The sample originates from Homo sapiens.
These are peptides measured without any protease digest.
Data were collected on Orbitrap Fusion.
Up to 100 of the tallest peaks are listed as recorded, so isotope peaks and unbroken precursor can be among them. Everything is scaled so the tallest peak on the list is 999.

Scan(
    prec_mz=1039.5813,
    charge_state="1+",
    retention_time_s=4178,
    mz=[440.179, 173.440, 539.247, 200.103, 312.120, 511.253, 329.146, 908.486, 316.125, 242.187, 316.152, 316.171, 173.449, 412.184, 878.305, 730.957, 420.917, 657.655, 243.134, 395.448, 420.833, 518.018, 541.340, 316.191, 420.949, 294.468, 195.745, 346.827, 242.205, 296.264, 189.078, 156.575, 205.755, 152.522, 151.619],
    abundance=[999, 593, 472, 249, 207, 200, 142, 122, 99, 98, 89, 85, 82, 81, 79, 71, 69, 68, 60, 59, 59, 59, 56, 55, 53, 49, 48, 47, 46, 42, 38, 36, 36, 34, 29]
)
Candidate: [Gln->pyro-Glu]-QEAQVLKQL
Est. probability: 95%
Alternatives: none found
PTMs: cyclisation to pyroglutamate on the N-terminus | Intensity explained: 48% | Measured neutral mass: 1038.574 Da | Order taken from the database: Q1-A3, L6-Q8
Peak annotations: b3 = 312.120, b4 = 440.179, b5 = 539.247, b8 = 908.486, a4 = 412.184, a5 = 511.253, EAQ internal = 329.146